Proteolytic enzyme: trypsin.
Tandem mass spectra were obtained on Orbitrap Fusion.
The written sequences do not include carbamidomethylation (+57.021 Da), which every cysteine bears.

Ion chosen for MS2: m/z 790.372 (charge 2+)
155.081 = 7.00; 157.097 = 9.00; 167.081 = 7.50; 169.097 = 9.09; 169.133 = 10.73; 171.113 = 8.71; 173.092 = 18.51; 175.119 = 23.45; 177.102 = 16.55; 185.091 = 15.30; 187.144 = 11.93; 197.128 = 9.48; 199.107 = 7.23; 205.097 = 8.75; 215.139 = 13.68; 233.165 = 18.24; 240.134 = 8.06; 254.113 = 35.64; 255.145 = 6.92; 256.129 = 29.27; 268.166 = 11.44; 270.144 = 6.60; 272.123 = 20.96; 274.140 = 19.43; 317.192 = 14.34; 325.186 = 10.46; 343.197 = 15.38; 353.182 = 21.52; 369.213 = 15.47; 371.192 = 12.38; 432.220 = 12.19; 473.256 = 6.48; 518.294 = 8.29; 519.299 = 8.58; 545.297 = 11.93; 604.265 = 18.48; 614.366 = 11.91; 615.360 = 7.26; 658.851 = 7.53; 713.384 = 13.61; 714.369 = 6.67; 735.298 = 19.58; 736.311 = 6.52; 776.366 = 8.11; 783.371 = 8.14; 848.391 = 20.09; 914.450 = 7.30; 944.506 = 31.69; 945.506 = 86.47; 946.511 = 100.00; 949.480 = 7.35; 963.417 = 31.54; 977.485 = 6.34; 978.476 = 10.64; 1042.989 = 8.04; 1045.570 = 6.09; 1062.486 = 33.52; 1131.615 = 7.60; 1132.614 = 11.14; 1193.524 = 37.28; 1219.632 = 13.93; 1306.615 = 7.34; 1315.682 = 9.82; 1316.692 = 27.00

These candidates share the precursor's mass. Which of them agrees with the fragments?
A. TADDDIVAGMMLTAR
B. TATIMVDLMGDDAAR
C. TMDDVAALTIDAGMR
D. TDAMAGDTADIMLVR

B. In terms of matched b and y ions, the counts are 3 for A, 12 for B, 1 for C and 1 for D.

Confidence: 0.99
Peak assignments: b2-H2O at 155.081, b2 at 173.092, y1 at 175.119, b3-H2O at 256.129, b3 at 274.140, y3 at 317.192, b4-H2O at 369.213, y4 at 432.220, y6 at 604.265, y7 at 735.298, y8 at 848.391, y9 at 963.417, y10 at 1062.486, y11 at 1193.524, y12 at 1306.615